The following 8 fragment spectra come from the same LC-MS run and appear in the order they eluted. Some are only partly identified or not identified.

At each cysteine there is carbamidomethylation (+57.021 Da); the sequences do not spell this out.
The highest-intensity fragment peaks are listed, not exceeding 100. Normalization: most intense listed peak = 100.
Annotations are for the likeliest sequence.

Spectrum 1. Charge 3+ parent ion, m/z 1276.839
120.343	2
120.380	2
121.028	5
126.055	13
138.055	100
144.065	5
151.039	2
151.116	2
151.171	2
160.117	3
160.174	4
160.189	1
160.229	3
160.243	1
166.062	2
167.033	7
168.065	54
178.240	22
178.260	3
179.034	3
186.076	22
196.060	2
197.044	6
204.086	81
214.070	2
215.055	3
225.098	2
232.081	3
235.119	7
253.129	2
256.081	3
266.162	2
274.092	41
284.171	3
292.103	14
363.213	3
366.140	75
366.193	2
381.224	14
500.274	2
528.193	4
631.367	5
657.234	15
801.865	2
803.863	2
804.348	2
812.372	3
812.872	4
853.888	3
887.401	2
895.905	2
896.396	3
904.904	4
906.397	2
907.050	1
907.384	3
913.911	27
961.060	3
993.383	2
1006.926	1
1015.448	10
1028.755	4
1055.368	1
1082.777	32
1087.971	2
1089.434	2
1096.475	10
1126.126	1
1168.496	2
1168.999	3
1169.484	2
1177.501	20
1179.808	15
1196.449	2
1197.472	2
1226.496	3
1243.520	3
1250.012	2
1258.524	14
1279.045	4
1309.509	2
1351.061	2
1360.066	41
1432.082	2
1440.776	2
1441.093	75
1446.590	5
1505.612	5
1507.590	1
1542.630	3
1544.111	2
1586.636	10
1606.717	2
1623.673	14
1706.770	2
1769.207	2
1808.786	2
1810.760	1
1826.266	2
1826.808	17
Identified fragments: y_2+ +HK (284.171), y_3+ +P (381.224), y_5+ +LH (631.367), b_2+ +HS (225.098), b_9+ (993.383), b_11+ +LH (1243.520), y_2-H2O+ (266.162), y_3-H2O+ (363.213), y_4-H2O+ (500.274), b_10-NH3+ (1089.434), b_11-NH3+ (1226.496), oxonium HexNAc fragment (138.055), oxonium HexNAc fragment (144.065), oxonium HexNAc-2H2O (168.065), oxonium HexNAc-H2O (186.076), oxonium HexNAc (204.086), oxonium NeuAc-H2O (274.092), oxonium NeuAc (292.103), oxonium HexHexNAc (366.140), oxonium Hex2HexNAc (528.193), oxonium HexHexNAcNeuAc (657.234), Y0++ (812.372), Y1++ (913.911), Y2++ (1015.448), Y3++ (1096.475), Y4++ (1177.501), Y5++ (1258.524), Y1+ (1826.808), int HP (235.119), Y0++ isotope (812.872)
Ranked matches: {"HSHNNNSSDLHPHK + an N-glycan of composition HexNAc4Hex5NeuAc2 (+2204.772 Da) (site open)": 0.90}

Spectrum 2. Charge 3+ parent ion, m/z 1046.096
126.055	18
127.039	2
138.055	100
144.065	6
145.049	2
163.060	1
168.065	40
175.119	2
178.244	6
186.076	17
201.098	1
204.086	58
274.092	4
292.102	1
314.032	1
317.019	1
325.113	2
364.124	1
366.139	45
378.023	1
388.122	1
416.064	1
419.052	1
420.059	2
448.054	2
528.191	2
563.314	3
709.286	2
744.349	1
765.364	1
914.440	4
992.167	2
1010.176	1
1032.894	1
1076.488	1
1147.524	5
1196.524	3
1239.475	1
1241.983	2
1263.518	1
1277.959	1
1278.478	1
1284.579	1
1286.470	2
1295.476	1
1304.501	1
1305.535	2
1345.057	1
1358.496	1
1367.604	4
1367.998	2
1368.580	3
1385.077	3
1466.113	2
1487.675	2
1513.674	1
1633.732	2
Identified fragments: none made
Ranked matches: no confident match

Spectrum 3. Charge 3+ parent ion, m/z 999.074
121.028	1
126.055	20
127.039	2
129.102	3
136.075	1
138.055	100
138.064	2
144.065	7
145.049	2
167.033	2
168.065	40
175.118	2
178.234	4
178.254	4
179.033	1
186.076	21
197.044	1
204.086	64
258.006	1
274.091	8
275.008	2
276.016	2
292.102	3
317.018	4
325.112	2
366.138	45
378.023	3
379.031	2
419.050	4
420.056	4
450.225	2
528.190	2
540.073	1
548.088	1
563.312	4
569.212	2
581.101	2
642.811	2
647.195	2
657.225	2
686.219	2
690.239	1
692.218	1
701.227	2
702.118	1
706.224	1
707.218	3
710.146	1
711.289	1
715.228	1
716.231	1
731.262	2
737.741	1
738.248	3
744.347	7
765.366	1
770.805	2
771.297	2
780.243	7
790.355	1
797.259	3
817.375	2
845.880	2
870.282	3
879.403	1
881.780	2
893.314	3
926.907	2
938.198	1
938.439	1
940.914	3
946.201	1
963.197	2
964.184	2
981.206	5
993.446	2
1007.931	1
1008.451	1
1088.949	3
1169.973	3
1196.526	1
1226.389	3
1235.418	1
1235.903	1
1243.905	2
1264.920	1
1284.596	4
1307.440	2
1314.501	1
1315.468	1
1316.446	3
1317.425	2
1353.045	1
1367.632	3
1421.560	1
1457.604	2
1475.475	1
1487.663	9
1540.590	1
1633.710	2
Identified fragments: y_1+ +R (175.118), y_4+ +SST (450.225), y_5+ +I (563.312), y_7+ +SD (765.366), y_8+ +N (879.403), y_9+ +N (993.446), b_7-H2O+ (817.375), oxonium HexNAc fragment (138.055), oxonium HexNAc fragment (144.065), oxonium HexNAc-2H2O (168.065), oxonium HexNAc-H2O (186.076), oxonium HexNAc (204.086), oxonium NeuAc-H2O (274.091), oxonium NeuAc (292.102), oxonium HexHexNAc (366.138), oxonium Hex2HexNAc (528.190), Y0++ (642.811), oxonium HexHexNAcNeuAc (657.225), Y1++ (744.347), Y2++ (845.880), Y3++ (926.907), Y4++ (1007.931), Y0+ (1284.596), immonium Y (136.075)
Ranked matches: {"YKNNSDISSTR with an N-glycan of about 1711 Da, composition not settled": 0.90}

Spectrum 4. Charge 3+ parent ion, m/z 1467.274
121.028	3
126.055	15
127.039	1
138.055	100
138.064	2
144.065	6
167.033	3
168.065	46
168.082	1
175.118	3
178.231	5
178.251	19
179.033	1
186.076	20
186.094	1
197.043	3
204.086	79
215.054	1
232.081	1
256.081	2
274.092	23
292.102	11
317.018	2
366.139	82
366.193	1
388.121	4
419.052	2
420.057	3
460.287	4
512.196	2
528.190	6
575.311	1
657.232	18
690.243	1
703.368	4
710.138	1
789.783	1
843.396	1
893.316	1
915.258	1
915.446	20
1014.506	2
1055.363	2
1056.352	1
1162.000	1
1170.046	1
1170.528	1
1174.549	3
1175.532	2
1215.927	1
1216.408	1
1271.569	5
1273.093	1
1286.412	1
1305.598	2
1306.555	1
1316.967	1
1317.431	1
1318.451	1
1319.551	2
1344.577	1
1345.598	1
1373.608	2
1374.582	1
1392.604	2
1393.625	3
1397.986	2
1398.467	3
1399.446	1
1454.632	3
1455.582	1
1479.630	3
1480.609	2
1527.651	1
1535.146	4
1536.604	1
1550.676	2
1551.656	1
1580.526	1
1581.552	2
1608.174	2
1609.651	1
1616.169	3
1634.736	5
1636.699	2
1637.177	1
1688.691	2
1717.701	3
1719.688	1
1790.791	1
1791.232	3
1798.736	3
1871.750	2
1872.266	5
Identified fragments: y_1+ +R (175.118), y_4+ +TAI (460.287), y_5+ +D (575.311), y_6+ +Q (703.368), y_8+ +PD (915.446), y_9+ +V (1014.506), y_10+ +C (1174.549), y_11+ +M (1305.598), y_12+ +S (1392.604), y_13+ +S (1479.630), y_14+ +A (1550.676), b_15+ (1636.699), b_8-NH3+ (843.396), oxonium HexNAc fragment (138.055), oxonium HexNAc fragment (144.065), oxonium HexNAc-2H2O (168.065), oxonium HexNAc-H2O (186.076), oxonium HexNAc (204.086), oxonium NeuAc-H2O (274.092), oxonium NeuAc (292.102), oxonium HexHexNAc (366.139), oxonium HexHexNAcFuc (512.196), oxonium Hex2HexNAc (528.190), oxonium HexHexNAcNeuAc (657.232), Y0++ (1170.046), Y1++ (1271.569), Y4++ (1535.146), Y5++ (1616.169)
Ranked matches: {"GLTFQQN(HexNAc4Hex5Fuc1NeuAc1)ASSMCVPDQDTAIR selected as M+1": 0.90}
Modifications: an N-glycan of composition HexNAc4Hex5Fuc1NeuAc1 on N7
Chemical formula: C175H284N34O92S2
Matched intensity: 75%
Bonds covered: 11 of 20

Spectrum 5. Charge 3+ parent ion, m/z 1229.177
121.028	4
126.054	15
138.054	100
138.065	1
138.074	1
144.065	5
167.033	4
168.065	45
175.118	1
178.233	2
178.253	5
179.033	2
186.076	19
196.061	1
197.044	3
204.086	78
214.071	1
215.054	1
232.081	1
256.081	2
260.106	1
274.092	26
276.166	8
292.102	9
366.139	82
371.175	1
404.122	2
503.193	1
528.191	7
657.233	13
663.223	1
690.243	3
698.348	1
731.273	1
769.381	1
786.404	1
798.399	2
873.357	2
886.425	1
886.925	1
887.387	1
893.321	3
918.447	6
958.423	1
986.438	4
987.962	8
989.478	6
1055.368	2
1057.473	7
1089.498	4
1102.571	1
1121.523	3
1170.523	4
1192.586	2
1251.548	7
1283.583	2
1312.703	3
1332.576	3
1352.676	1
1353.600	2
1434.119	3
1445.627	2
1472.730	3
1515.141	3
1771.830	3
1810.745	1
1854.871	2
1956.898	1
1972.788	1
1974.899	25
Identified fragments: y_1+ +R (175.118), y_2+ +T (276.166), y_7+ (786.404), b_2+ +VC (260.106), b_4+ +QD (503.193), b_5+ +C (663.223), b_7+ +PL (873.357), b_8+ +L (986.438), b_9+ +A (1057.473), y_6-NH3+ (698.348), y_7-NH3+ (769.381), oxonium HexNAc fragment (138.054), oxonium HexNAc fragment (144.065), oxonium HexNAc-2H2O (168.065), oxonium HexNAc-H2O (186.076), oxonium HexNAc (204.086), oxonium NeuAc-H2O (274.092), oxonium NeuAc (292.102), oxonium HexHexNAc (366.139), oxonium Hex2HexNAc (528.191), oxonium HexHexNAcNeuAc (657.233), Y0++ (886.425), Y1++ (987.962), Y2++ (1089.498), Y3++ (1170.523), Y4++ (1251.548), Y5++ (1332.576), Y0+ (1771.830), Y1+ (1974.899), int CPL (371.175), int CQD (404.122), Y0++ isotope (886.925)
Ranked matches: {"VCQDCPLLAPLN(HexNAc4Hex5NeuAc1)DTR": 0.90}
Modifications: an N-glycan of composition HexNAc4Hex5NeuAc1 on N12
Chemical formula: C146H241N27O78S2
Matched intensity: 83%
Bonds covered: 8 of 14

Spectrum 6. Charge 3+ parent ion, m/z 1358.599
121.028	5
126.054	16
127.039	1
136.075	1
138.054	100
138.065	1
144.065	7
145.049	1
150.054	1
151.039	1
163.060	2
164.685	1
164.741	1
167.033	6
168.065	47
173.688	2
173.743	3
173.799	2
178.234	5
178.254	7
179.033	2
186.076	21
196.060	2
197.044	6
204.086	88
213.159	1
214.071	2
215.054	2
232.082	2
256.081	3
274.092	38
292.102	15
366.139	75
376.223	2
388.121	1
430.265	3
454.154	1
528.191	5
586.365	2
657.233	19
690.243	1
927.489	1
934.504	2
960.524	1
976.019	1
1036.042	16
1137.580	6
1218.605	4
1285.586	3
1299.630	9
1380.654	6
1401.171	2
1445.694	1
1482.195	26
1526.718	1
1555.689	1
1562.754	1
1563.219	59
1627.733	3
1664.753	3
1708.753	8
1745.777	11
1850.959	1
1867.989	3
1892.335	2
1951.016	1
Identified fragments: y_4+ (430.265), y_5+ +R (586.365), y_8+ +CTL (960.524), b_2+ +VL (213.159), b_3+ +Y (376.223), oxonium HexNAc fragment (138.054), oxonium HexNAc fragment (144.065), oxonium HexNAc-2H2O (168.065), oxonium HexNAc-H2O (186.076), oxonium HexNAc (204.086), oxonium NeuAc-H2O (274.092), oxonium NeuAc (292.102), oxonium HexHexNAc (366.139), oxonium Hex2HexNAc (528.191), oxonium HexHexNAcNeuAc (657.233), Y0++ (934.504), Y1++ (1036.042), Y2++ (1137.580), Y3++ (1218.605), Y4++ (1299.630), Y5++ (1380.654), Y0+ (1867.989), immonium Y (136.075)
Ranked matches: {"VLYLAAYN(HexNAc4Hex5NeuAc2)CTLRPVSK selected as M+1": 0.90}
Modifications: an N-glycan of composition HexNAc4Hex5NeuAc2 on N8
Chemical formula: C169H274N28O84S
Matched intensity: 70%
Bonds covered: 5 of 15

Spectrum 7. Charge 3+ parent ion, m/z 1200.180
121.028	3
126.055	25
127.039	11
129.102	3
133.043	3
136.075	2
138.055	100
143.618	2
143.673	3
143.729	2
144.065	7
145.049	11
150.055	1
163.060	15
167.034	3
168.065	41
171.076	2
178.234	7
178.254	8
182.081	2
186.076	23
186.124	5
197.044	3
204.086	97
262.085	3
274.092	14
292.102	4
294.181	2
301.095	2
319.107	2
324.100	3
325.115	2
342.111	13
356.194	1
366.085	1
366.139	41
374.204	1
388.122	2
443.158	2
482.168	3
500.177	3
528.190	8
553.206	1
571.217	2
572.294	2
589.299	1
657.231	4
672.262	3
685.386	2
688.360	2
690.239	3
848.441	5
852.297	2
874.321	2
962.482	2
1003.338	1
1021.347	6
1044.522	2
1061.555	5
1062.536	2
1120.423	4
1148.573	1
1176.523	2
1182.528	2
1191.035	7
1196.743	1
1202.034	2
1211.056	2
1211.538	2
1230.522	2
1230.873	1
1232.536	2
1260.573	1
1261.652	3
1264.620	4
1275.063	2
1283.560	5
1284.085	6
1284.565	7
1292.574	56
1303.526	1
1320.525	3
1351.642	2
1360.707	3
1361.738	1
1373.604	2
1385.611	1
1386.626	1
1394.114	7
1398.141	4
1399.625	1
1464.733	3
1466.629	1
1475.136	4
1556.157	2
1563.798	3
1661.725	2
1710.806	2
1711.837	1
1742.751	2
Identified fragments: y_1+ +Y (182.081), y_2+ +C (342.111), y_3+ +T (443.158), y_4+ +G (500.177), y_5+ +A (571.217), y_6+ +T (672.262), y_8+ +SD (874.321), y_9+ +M(ox) (1021.347), y_10+ +V (1120.423), y_12+ +SL (1320.525), b_4+ (374.204), b_6+ +PT (572.294), b_7+ +L (685.386), b_8+ +Y (848.441), b_9+ +N (962.482), b_10+ +V (1061.555), b_11+ +S (1148.573), y_2-H2O+ (324.100), y_4-H2O+ (482.168), y_5-H2O+ (553.206), y_9-H2O+ (1003.338), b_2-H2O+ (171.076), b_4-H2O+ (356.194), b_10-NH3+ (1044.522), oxonium HexNAc fragment (138.055), oxonium HexNAc fragment (144.065), oxonium HexNAc-2H2O (168.065), oxonium HexNAc-H2O (186.076), oxonium HexNAc (204.086), oxonium HexHexNAc (366.139), oxonium Hex2HexNAc (528.190), Y0++ (1191.035), Y1++ (1292.574), Y2++ (1394.114), Y3++ (1475.136), Y4++ (1556.157), int GK (186.124), int TC (262.085), int GTC-H2O (301.095), int GTC (319.107), int PTLYN (589.299), int PTLYNV (688.360), immonium C(cam) (133.043), immonium Y (136.075)
Ranked matches: {"STGKPTLYNVSLVM(ox)SDTAGTCY plus an N-glycan near 1216 Da; its composition is open, taking the precursor as the M+1 isotope peak": 0.90}

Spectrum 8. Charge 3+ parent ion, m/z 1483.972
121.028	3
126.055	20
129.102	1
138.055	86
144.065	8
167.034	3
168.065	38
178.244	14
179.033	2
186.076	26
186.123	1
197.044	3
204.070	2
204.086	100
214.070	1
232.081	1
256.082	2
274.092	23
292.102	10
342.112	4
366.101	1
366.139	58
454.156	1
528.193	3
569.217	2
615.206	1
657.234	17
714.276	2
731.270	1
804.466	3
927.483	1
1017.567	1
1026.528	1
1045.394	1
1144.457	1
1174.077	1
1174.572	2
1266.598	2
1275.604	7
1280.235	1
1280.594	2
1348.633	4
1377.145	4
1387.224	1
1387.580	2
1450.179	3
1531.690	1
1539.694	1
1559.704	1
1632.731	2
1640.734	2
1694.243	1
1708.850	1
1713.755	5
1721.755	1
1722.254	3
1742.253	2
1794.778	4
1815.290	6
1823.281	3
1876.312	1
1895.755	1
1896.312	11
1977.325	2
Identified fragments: y_2+ +CY (342.112), y_5+ +DGT (615.206), y_6+ +V (714.276), y_9+ +MAE (1045.394), y_10+ +V (1144.457), b_8+ (804.466), b_10+ +NV (1017.567), oxonium HexNAc fragment (138.055), oxonium HexNAc fragment (144.065), oxonium HexNAc-2H2O (168.065), oxonium HexNAc-H2O (186.076), oxonium HexNAc (204.086), oxonium NeuAc-H2O (274.092), oxonium NeuAc (292.102), oxonium HexHexNAc (366.139), oxonium Hex2HexNAc (528.193), oxonium HexHexNAcNeuAc (657.234), Y0++ (1174.077), Y1++ (1275.604), Y1+Fuc++ (1348.633), Y2++ (1377.145), Y2+Fuc++ (1450.179), int GK (186.123), Y0++ isotope (1174.572)
Ranked matches: {"LAGKPTHVN(HexNAc5Hex4Fuc1NeuAc1)VSVVMAEVDGTCY selected as M+2": 0.90}
Modifications: an N-glycan of composition HexNAc5Hex4Fuc1NeuAc1 on N9
Chemical formula: C182H295N33O90S2
Matched intensity: 78%
Bonds covered: 7 of 21

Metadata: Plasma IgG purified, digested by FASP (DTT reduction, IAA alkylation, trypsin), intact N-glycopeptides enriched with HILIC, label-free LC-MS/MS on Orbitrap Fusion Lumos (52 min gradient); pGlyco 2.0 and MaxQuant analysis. The enzyme used for digestion was trypsin. The spectra come from Orbitrap Fusion Lumos, and fragmentation was by HCD.